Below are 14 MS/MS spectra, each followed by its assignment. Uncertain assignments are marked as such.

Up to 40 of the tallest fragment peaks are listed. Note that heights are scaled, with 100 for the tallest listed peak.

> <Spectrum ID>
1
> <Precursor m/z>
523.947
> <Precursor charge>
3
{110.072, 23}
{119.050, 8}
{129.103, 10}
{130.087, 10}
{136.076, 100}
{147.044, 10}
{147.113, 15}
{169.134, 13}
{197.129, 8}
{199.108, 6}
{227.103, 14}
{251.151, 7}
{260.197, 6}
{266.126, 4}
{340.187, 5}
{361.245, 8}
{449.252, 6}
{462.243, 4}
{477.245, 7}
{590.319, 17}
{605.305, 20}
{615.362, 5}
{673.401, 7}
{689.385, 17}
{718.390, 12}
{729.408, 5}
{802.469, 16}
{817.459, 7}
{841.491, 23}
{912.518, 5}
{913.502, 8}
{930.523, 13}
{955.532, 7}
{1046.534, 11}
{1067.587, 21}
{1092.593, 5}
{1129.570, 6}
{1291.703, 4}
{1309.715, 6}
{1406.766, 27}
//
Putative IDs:
1. YPELHQLVNDTLK - 0.99
Ion assignments: 147.11 is y1 | 260.20 is y2 | 361.25 is y3 | 590.32 is y5 | 689.39 is y6 | 802.47 is y7 | 930.52 is y8 | 1067.59 is y9 | 1309.72 is y11 | 1406.77 is y12 | 605.31 is b10++ | 129.10 is y1-H2O | 130.09 is y1-NH3 | 912.52 is y8-H2O | 913.50 is y8-NH3 | 1291.70 is y11-H2O | 199.11 is internal PE-CO | 227.10 is internal PE | 251.15 is internal LH | 266.13 is internal HQ | 340.19 is internal PEL | 477.25 is internal PELH | 718.39 is internal PELHQL | 110.07 is immonium H | 136.08 is immonium Y

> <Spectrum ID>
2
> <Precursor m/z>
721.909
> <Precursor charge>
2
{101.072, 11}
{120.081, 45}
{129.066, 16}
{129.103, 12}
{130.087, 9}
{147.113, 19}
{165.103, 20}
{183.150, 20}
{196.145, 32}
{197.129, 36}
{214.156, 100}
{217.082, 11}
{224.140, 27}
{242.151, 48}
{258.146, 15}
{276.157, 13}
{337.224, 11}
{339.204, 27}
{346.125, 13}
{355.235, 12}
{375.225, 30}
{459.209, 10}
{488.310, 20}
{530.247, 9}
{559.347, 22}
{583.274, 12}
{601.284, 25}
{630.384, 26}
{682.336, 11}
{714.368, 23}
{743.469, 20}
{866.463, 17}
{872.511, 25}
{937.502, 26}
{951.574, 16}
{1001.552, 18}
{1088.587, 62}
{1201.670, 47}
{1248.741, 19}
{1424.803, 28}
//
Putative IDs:
1. QIISEELAAIVEK - 0.99
Ion assignments: 147.11 is y1 | 276.16 is y2 | 375.23 is y3 | 488.31 is y4 | 559.35 is y5 | 630.38 is y6 | 743.47 is y7 | 872.51 is y8 | 1001.55 is y9 | 1088.59 is y10 | 1201.67 is y11 | 242.15 is b2 | 355.24 is b3 | 129.10 is y1-H2O | 130.09 is y1-NH3 | 258.15 is y2-H2O | 224.14 is b2-H2O | 337.22 is b3-H2O | 682.34 is b6-H2O | 866.46 is b8-H2O | 937.50 is b9-H2O | 101.07 is a1 | 214.16 is a2 | 217.08 is internal SE | 346.13 is internal SEE | 459.21 is internal ISEE

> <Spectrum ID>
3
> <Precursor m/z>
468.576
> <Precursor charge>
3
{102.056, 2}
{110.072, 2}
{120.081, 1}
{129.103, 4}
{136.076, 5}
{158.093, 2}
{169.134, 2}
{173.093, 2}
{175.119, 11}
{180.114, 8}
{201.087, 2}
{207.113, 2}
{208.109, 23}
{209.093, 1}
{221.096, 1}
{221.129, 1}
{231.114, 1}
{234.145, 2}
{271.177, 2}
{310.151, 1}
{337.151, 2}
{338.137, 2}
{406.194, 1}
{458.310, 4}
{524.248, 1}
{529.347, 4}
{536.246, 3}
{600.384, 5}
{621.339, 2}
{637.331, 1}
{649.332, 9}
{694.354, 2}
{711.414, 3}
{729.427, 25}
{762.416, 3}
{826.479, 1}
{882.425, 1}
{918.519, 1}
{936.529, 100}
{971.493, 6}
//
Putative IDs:
1. VATHILAYEGDSK - 0.90
Ion assignments: 234.15 is y2 | 406.19 is y4 | 882.43 is y8 | 129.10 is y1-H2O | 102.06 is immonium E | 110.07 is immonium H | 136.08 is immonium Y

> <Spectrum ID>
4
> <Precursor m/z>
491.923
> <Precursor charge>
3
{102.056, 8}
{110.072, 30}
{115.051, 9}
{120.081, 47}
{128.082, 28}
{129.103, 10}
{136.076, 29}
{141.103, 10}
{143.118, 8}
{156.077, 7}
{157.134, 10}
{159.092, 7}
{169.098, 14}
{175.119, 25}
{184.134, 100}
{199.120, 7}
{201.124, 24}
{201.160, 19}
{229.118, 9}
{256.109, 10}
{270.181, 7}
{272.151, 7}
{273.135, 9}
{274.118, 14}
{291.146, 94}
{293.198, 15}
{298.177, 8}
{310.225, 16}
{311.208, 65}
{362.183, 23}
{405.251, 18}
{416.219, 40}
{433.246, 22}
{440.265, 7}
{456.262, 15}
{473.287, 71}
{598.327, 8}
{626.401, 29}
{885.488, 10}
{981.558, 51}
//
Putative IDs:
1. ALPAFTSMETLHR - 0.60
Ion assignments: 175.12 is y1 | 157.13 is a2 | 102.06 is immonium E | 110.07 is immonium H | 120.08 is immonium F

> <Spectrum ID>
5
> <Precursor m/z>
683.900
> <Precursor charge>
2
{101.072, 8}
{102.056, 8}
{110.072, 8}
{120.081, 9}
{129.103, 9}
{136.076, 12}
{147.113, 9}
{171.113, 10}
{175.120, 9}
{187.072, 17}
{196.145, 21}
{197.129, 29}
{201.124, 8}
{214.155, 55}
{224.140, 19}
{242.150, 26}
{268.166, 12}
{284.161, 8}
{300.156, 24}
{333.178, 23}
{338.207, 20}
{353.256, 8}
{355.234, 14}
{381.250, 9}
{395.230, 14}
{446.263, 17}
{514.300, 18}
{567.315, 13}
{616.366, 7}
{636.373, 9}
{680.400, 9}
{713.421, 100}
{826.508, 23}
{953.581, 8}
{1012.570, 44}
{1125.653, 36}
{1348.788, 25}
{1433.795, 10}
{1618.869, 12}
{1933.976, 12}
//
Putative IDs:
1. QLLGELPGLIGEK - 0.99
Ion assignments: 147.11 is y1 | 333.18 is y3 | 446.26 is y4 | 616.37 is y6 | 713.42 is y7 | 826.51 is y8 | 1012.57 is y10 | 1125.65 is y11 | 242.15 is b2 | 355.23 is b3 | 129.10 is y1-H2O | 224.14 is b2-H2O | 338.21 is b3-NH3 | 395.23 is b4-NH3 | 636.37 is b6-H2O | 101.07 is a1 | 214.16 is a2 | 171.11 is internal LG | 187.07 is internal GE | 268.17 is internal LPG | 300.16 is internal LGE | 381.25 is internal LPGL | 567.32 is internal PGLIGE | 102.06 is immonium E

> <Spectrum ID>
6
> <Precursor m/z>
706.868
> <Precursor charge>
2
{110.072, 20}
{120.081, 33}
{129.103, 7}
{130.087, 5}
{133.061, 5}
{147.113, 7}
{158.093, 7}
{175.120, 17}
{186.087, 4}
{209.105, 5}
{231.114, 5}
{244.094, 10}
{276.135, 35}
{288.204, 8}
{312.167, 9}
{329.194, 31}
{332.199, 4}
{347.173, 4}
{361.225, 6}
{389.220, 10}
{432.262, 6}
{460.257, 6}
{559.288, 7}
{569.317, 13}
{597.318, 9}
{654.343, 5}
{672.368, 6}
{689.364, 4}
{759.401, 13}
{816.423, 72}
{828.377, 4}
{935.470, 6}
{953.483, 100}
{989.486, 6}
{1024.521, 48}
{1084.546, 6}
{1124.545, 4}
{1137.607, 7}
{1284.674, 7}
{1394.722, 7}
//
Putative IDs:
1. GAFLAHGSLTEPGR - 0.99
Ion assignments: 175.12 is y1 | 329.19 is y3 | 559.29 is y5 | 672.37 is y6 | 759.40 is y7 | 816.42 is y8 | 953.48 is y9 | 1024.52 is y10 | 1137.61 is y11 | 1284.67 is y12 | 276.14 is b3 | 389.22 is b4 | 460.26 is b5 | 597.32 is b6 | 654.34 is b7 | 1084.55 is b11 | 158.09 is y1-NH3 | 312.17 is y3-NH3 | 935.47 is y9-H2O | 361.23 is a4 | 432.26 is a5 | 209.11 is internal AH | 332.20 is internal AFL | 110.07 is immonium H | 120.08 is immonium F

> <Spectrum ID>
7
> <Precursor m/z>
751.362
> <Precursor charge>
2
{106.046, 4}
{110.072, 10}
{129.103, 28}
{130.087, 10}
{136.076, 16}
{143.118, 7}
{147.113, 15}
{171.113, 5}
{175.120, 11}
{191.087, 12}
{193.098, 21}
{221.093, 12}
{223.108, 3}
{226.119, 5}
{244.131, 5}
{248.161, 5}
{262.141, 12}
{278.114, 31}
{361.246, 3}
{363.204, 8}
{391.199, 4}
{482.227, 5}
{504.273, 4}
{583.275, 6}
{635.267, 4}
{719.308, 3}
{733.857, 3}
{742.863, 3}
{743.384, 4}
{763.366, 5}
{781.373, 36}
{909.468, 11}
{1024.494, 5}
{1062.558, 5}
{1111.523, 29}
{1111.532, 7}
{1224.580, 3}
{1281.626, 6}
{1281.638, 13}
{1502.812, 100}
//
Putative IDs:
1. GYGLSDKPTTGYDK - 0.99
Ion assignments: 147.11 is y1 | 262.14 is y2 | 482.23 is y4 | 583.28 is y5 | 781.37 is y7 | 909.47 is y8 | 1024.49 is y9 | 1111.52 is y10 | 1281.64 is y12 | 221.09 is b2 | 278.11 is b3 | 391.20 is b4 | 129.10 is y1-H2O | 130.09 is y1-NH3 | 244.13 is y2-H2O | 763.37 is y7-H2O | 193.10 is a2 | 363.20 is a4 | 143.12 is internal GL-CO | 171.11 is internal GL | 635.27 is internal PTTGYD | 136.08 is immonium Y

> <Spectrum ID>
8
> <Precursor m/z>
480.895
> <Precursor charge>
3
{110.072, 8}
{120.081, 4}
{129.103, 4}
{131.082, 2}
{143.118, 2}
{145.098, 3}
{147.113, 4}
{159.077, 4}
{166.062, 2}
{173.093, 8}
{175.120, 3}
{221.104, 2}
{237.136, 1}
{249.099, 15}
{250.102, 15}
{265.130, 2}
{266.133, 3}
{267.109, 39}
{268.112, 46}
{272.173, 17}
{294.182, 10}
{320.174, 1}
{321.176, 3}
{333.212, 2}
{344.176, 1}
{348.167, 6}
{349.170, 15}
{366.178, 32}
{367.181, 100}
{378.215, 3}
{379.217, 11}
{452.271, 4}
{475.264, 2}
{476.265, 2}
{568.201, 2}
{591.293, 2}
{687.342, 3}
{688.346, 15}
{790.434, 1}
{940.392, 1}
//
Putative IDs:
1. TGATGTLHADEDPR - 0.60
Ion assignments: 175.12 is y1 | 272.17 is y2 | 159.08 is b2 | 131.08 is a2 | 110.07 is immonium H

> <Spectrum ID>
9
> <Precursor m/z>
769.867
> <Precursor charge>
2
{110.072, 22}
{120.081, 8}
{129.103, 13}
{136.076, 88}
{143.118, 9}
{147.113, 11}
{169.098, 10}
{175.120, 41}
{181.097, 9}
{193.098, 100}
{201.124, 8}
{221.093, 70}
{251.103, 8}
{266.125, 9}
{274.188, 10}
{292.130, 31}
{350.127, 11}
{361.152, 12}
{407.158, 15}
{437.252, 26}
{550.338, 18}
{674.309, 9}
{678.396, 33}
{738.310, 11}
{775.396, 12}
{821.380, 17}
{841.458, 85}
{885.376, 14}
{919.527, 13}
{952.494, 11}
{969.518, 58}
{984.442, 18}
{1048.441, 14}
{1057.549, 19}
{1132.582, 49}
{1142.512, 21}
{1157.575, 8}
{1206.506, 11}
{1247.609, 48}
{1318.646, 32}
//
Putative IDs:
1. GYADYQYQIYVR - 0.99
Ion assignments: 175.12 is y1 | 274.19 is y2 | 437.25 is y3 | 550.34 is y4 | 678.40 is y5 | 841.46 is y6 | 969.52 is y7 | 1132.58 is y8 | 1247.61 is y9 | 1318.65 is y10 | 221.09 is b2 | 292.13 is b3 | 407.16 is b4 | 952.49 is y7-NH3 | 193.10 is a2 | 136.08 is immonium Y

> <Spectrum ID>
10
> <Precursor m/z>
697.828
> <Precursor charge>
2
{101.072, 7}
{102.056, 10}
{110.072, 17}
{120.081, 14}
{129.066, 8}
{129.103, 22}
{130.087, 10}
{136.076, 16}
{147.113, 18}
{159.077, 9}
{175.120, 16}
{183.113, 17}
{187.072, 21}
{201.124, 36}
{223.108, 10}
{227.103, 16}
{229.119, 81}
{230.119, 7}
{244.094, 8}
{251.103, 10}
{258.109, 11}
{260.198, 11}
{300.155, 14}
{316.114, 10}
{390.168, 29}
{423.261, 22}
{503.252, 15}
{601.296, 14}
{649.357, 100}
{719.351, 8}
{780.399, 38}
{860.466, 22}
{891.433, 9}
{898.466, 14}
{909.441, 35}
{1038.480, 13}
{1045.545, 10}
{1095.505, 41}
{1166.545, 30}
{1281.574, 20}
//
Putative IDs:
1. LDAGEEMPEYLK - 0.99
Ion assignments: 147.11 is y1 | 260.20 is y2 | 423.26 is y3 | 649.36 is y5 | 780.40 is y6 | 909.44 is y7 | 1038.48 is y8 | 1095.51 is y9 | 1166.55 is y10 | 1281.57 is y11 | 229.12 is b2 | 300.16 is b3 | 129.10 is y1-H2O | 130.09 is y1-NH3 | 891.43 is y7-H2O | 201.12 is a2 | 101.07 is internal AG-CO | 129.07 is internal AG | 159.08 is internal DA-CO | 187.07 is internal DA | 227.10 is internal PE | 244.09 is internal DAG | 258.11 is internal AGE | 316.11 is internal GEE | 390.17 is internal PEY | 503.25 is internal PEYL | 102.06 is immonium E | 136.08 is immonium Y

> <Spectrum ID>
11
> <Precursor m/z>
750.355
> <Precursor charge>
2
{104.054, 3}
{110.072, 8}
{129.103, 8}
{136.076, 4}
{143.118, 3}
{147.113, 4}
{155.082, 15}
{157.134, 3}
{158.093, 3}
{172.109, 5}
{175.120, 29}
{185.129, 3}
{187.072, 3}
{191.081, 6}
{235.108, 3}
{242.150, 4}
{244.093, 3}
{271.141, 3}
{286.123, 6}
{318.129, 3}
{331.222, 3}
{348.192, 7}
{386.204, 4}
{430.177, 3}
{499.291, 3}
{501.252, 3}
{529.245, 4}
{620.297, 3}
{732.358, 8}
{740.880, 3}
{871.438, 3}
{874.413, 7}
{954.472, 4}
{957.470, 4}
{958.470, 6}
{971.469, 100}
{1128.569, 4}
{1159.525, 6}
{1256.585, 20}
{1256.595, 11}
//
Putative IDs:
1. SGVPGMPGGGTGGGAGAGR - 0.90
Ion assignments: 175.12 is y1 | 874.41 is y12 | 971.47 is y13 | 1159.53 is y15 | 1256.59 is y16 | 529.25 is b6 | 158.09 is y1-NH3 | 501.25 is a6 | 155.08 is internal PG | 286.12 is internal PGM | 104.05 is immonium M

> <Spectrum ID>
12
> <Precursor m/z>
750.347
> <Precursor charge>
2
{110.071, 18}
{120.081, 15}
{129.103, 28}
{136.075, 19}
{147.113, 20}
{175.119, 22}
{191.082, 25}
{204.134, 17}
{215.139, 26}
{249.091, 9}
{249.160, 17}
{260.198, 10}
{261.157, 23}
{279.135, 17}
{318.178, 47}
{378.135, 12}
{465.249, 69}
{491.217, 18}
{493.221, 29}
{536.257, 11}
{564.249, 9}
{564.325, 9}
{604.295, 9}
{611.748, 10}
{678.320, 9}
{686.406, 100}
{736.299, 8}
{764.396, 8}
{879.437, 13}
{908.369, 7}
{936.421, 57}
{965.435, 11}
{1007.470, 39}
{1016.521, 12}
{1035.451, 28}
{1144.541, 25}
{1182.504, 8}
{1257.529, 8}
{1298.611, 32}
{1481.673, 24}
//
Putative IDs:
1. SGGPGHAGDEAVFGGGK - 0.99
Ion assignments: 147.11 is y1 | 204.13 is y2 | 261.16 is y3 | 318.18 is y4 | 465.25 is y5 | 564.33 is y6 | 764.40 is y8 | 879.44 is y9 | 1007.47 is y11 | 1144.54 is y12 | 1298.61 is y14 | 678.32 is y15++ | 493.22 is b6 | 564.25 is b7 | 736.30 is b9 | 1035.45 is b12 | 1182.50 is b13 | 129.10 is y1-H2O | 536.26 is a7 | 110.07 is immonium H | 120.08 is immonium F

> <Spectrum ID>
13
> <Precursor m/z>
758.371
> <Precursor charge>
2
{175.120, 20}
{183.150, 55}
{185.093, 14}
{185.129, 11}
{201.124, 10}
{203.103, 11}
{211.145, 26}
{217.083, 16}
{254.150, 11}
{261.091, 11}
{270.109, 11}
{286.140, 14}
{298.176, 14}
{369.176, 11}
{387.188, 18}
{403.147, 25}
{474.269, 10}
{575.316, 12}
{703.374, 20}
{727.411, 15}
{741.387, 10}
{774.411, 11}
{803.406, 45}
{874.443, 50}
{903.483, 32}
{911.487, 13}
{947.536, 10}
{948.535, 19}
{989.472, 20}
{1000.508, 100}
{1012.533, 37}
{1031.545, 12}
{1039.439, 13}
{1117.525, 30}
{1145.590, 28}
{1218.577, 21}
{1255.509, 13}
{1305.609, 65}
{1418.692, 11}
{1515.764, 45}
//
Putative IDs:
1. DTADLPEASGEAIAR - 0.90
Ion assignments: 175.12 is y1 | 703.37 is y7 | 774.41 is y8 | 1000.51 is y10 | 217.08 is b2 | 403.15 is b4 | 270.11 is b3-H2O

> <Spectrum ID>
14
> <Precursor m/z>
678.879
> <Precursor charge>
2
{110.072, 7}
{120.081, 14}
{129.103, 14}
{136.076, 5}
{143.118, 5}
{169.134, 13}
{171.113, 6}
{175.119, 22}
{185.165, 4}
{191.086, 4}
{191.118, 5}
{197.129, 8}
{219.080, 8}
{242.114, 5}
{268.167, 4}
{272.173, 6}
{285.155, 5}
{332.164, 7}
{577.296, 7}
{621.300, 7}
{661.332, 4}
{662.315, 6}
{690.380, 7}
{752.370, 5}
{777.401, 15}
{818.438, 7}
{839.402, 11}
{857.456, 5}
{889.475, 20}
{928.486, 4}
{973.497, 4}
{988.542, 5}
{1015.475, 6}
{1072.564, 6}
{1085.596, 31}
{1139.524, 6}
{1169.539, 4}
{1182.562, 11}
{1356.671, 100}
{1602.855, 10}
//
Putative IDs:
1. TGIPVAQLTATER - 0.99
Ion assignments: 175.12 is y1 | 577.30 is y5 | 690.38 is y6 | 818.44 is y7 | 889.48 is y8 | 988.54 is y9 | 1085.60 is y10 | 268.17 is internal GIP

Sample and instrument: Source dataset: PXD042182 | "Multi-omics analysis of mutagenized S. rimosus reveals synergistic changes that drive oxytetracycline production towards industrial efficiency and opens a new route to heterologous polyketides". Taxon: Streptomyces rimosus subsp. rimosus. Proteins were cut into peptides with trypsin. Note that the instrument was Q Exactive HF. Charge deconvolution was applied to those fragments whose charge was readable.